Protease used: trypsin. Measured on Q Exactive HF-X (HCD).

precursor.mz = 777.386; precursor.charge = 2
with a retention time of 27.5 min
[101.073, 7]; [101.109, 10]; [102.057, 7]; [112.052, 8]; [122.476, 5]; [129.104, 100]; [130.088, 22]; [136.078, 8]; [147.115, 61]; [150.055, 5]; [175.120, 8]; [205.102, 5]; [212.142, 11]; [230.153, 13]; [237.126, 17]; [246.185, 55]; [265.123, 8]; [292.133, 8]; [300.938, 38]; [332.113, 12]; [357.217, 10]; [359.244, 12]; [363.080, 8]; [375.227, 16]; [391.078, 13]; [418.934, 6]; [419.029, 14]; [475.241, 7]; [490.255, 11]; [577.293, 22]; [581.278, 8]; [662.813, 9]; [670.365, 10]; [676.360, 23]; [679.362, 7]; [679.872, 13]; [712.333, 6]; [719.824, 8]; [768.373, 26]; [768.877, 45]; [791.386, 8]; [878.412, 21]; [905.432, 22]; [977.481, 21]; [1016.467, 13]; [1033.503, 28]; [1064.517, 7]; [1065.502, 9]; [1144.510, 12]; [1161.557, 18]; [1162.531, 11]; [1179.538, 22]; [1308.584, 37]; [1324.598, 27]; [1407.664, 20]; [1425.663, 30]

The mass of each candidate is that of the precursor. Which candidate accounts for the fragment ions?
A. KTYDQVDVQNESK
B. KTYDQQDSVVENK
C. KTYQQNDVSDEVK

Candidate C, KTYQQNDVSDEVK.

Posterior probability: 0.99
Marked peaks:
ion	m/z
y1+	147.115
y2+	246.185
y3+	375.227
y4+	490.255
y5+	577.293
y6+	676.360
y7+	791.386
y8+	905.432
y9+	1033.503
y10+	1161.557
y10++	581.278
y11+	1324.598
y11++	662.813
y12+	1425.663
b2+	230.153
b7+	878.412
b8+	977.481
b9+	1064.517
b10+	1179.538
b11+	1308.584
b12+	1407.664
y1-H2O+	129.104
y1-NH3+	130.088
y3-H2O+	357.217
y9-NH3+	1016.467
y10-NH3+	1144.510
b2-H2O+	212.142
b10-NH3+	1162.531
a1+	101.109
precursor-H2O++	768.373
precursor-NH3++	768.877
int TY-CO	237.126
int TY	265.123
int YQ	292.133
int SDE	332.113
Imm-Q	101.073
Imm-E	102.057
Imm-Y	136.078